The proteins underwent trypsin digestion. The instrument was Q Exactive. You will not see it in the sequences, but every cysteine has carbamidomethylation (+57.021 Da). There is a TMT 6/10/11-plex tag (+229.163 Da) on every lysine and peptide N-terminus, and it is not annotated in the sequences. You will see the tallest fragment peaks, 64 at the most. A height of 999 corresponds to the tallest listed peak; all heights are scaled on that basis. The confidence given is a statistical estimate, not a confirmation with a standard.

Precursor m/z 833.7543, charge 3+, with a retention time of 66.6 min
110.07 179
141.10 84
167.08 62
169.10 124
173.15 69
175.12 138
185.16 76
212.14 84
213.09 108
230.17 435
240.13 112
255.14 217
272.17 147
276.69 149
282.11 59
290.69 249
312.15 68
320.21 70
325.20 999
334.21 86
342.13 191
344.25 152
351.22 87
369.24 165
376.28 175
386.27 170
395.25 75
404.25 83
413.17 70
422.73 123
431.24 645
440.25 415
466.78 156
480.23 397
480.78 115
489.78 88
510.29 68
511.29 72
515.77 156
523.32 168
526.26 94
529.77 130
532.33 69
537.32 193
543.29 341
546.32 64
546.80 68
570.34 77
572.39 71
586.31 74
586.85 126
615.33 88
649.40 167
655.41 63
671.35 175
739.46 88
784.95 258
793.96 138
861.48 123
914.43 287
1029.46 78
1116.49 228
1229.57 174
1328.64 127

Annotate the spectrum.
175.12	y1+
213.09	internal PD
230.17	whole tag
255.14	y2-NH3+
272.17	y2+
290.69	b3++
312.15	internal PDV
325.20	b4-H3PO4++
386.27	b1+
431.24	b6-H3PO4++
480.23	b6++
480.78	b7-H3PO4++
526.26	y5-NH3+
529.77	b7++
537.32	b8-H3PO4++
543.29	y5+
586.31	b8++
586.85	b9-H3PO4++
649.40	b4-H3PO4+
671.35	y6+
861.48	b6-H3PO4+
914.43	y8+
1029.46	y9+
1116.49	y10+
1229.57	y11+
1328.64	y12+

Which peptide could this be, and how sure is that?
RPPS(ph)PDVIVLSDNEQPSSPR
Confidence: almost certain

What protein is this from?
Transcriptional repressor p66-alpha (GATAD2A, Q86YP4), residues 97 to 116.

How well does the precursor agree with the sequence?
theoretical_mz=833.7529; error=+1.7 ppm.